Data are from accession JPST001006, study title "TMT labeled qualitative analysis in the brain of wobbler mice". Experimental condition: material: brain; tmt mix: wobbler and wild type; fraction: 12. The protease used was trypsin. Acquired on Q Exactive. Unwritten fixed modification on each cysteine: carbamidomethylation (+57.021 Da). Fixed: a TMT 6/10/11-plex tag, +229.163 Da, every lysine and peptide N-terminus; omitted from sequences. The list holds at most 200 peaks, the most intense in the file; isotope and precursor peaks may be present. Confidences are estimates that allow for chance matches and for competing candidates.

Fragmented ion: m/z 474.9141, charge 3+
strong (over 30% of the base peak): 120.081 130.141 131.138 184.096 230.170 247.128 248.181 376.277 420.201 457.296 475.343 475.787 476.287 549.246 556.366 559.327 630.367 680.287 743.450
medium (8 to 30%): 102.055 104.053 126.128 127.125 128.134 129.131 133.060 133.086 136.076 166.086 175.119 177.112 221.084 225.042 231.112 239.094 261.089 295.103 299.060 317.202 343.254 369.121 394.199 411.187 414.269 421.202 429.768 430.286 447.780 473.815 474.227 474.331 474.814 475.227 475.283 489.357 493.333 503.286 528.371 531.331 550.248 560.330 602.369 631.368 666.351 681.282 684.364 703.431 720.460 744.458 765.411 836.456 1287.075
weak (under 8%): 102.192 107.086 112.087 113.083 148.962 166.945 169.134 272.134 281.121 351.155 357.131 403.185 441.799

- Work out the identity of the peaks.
  175.12: y(1); 420.20: y(3); 549.25: y(4); 680.29: y(5); 317.20: b(1); 430.29: b(2); 559.33: b(3); 630.37: b(4); 743.45: b(5); 272.13: y(2)-NH3; 531.33: a(3); 602.37: a(4); 102.06: immonium E; 104.05: immonium M; 112.09: immonium R-NH3; 230.17: intact tag; 126.13: tag reporter; 127.13: tag reporter; 128.13: tag reporter; 129.13: tag reporter; 130.14: tag reporter; 131.14: tag reporter; 421.20: y(3) isotope; 550.25: y(4) isotope; 560.33: b(3) isotope; 631.37: b(4) isotope; 744.46: b(5) isotope

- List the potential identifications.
  * SIEALMEMNR: 0.99

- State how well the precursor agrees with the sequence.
  The computed m/z is 474.9143; the error is therefore -0.3 ppm.

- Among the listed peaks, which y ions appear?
  y1, y3, y4 and y5.